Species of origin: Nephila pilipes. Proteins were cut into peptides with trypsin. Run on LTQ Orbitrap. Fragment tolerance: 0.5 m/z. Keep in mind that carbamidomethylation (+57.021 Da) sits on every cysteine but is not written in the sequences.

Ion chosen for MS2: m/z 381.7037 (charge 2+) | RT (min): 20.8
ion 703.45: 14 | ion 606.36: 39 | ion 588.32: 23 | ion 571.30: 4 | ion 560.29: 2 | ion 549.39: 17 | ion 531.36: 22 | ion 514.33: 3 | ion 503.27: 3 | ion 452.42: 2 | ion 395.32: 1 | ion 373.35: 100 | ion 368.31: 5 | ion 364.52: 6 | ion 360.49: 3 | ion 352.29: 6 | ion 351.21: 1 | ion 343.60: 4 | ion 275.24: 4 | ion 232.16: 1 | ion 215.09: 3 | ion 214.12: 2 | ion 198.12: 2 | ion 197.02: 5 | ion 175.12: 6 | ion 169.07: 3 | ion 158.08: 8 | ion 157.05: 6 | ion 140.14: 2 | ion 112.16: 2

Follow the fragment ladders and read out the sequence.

Precursor at m/z 381.7037 and 2+, hence neutral mass 761.393 Da.

y-ion series, C-terminus onward, starting at 19.018 (water plus a proton):
y1 175.12: +156.10 = R
y2 232.16: +57.04 = G
y3 395.32: +163.16 = Y
y5 549.39: +154.07 = maybe G + P; order not shown
y6 606.36: +56.97 = G
The whole peptide (MH+) lies 156.04 above the last y ion, matching R

The b ladder begins at 1.007 (a proton) and is read from the N-terminus:
b ion 368.31: +367.30 = a gap, not read here
b ion 531.36: +163.05 = Y
b ion 588.32: +56.96 = G
Last b ion to whole peptide (MH+, less water): 156.07 = R

These steps get as far as RG[154.07 Da]YGR, leaving the gaps open.

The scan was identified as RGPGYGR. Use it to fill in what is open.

Gap 154.07 -> PG (154.074)
The peptide's calculated mass is 761.393 Da.

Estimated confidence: very high
Fragment annotation: 175.12 (y(1)), 232.16 (y(2)), 395.32 (y(3)), 549.39 (y(5)), 275.24 (y(5)^2), 606.36 (y(6)), 368.31 (b(4)), 531.36 (b(5)), 588.32 (b(6)), 158.08 (y(1)-NH3), 215.09 (y(2)-NH3), 351.21 (b(4)-NH3), 514.33 (b(5)-NH3), 571.30 (b(6)-NH3), 503.27 (a(5)), 560.29 (a(6))